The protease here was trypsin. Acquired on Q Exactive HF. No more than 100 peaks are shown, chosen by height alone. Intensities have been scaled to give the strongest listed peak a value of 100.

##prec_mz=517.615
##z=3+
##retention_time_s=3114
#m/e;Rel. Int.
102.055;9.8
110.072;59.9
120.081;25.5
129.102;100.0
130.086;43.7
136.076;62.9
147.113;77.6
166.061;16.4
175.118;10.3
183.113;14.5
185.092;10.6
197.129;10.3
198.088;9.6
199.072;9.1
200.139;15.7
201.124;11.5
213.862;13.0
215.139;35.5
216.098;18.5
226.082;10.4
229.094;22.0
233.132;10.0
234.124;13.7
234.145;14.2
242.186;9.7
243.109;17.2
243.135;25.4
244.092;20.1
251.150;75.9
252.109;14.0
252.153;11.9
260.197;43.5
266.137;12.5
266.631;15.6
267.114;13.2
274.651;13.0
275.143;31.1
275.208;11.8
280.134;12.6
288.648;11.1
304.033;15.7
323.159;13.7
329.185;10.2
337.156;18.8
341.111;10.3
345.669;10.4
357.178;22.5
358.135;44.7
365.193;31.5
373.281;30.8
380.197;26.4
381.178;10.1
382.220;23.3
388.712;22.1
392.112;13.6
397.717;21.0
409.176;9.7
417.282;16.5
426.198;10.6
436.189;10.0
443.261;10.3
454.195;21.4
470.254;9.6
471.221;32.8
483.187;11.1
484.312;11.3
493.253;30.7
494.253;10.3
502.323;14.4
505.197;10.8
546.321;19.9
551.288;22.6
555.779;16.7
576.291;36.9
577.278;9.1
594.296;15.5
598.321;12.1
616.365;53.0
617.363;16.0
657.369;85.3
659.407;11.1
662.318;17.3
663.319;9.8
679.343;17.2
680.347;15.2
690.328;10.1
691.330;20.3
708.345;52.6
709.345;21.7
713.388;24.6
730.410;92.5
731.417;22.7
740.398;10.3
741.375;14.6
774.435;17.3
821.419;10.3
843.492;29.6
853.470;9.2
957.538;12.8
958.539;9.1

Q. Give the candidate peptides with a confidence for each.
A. LHNQTNLNNELLK
ID confidence: almost certain

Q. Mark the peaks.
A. 147.113 y1+; 260.197 y2+; 373.281 y3+; 502.323 y4+; 616.365 y5+; 730.410 y6+; 843.492 y7+; 957.538 y8+; 251.150 b2+; 365.193 b3+; 493.253 b4+; 594.296 b5+; 708.345 b6+; 821.419 b7+; 129.102 y1-H2O+; 130.086 y1-NH3+; 242.186 y2-H2O+; 484.312 y4-H2O+; 713.388 y6-NH3+; 576.291 b5-H2O+; 577.278 b5-NH3+; 288.648 b5-H2O++; 690.328 b6-H2O+; 345.669 b6-H2O++; 680.347 a6+; 329.185 TNL internal; 357.178 NEL internal; 358.135 NNE internal; 471.221 LNNE internal; 102.055 imm E; 110.072 imm H; 252.153 b2+ isotope; 494.253 b4+ isotope; 617.363 y5+ isotope; 709.345 b6+ isotope; 731.417 y6+ isotope; 958.539 y8+ isotope